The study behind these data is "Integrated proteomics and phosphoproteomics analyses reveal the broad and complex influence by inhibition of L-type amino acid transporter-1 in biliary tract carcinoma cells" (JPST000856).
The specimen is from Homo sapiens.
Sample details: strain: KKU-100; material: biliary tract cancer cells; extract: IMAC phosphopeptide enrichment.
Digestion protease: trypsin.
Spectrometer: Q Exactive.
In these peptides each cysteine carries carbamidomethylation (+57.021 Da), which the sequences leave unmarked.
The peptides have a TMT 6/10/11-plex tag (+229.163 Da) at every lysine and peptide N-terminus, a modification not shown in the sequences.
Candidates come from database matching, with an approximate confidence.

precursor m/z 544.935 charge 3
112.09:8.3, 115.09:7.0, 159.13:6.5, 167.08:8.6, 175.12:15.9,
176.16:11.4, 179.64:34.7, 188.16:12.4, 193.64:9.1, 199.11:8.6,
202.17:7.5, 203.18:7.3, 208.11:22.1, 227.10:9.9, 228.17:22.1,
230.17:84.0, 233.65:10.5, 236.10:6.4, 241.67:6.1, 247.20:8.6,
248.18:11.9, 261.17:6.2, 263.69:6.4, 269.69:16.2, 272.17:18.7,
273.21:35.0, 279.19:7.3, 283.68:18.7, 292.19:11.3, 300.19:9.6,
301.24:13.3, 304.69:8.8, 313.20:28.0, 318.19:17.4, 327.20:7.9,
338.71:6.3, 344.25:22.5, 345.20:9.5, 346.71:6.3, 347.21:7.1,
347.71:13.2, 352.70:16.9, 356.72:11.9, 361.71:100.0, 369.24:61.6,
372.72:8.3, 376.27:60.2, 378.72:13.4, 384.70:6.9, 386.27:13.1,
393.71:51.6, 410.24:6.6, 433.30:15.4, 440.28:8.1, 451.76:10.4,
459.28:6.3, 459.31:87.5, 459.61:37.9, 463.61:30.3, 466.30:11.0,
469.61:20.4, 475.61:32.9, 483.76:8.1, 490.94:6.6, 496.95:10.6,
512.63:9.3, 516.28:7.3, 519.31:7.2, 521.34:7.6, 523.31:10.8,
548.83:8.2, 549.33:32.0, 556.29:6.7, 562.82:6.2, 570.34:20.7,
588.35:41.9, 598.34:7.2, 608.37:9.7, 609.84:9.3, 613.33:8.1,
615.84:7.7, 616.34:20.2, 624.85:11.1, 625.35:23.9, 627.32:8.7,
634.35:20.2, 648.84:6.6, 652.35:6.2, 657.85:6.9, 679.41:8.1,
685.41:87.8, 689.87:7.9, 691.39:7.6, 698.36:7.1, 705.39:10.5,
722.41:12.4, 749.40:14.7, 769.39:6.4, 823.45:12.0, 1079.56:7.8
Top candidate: RPM[Oxidation]SS[Phospho]PEM[Oxidation]K - 75% / RPM[Oxidation]S[Phospho]SPEM[Oxidation]K - 15%
Precursor neutral mass: 1631.783 Da
Ions assigned under the best match: 112.09 [Imm-R-NH3], 193.64 [b1++], 230.17 [intact tag], 233.65 [b2-NH3++], 376.27 [y1], 386.27 [b1], 393.71 [b5-H3PO4++], 459.31 [y2-CH4SO], 466.30 [b2-NH3], 523.31 [y2], 588.35 [y3-CH4SO], 613.33 [b3-NH3], 634.35 [y3-H2O], 652.35 [y3], 685.41 [y4-CH4SO], 749.40 [y4]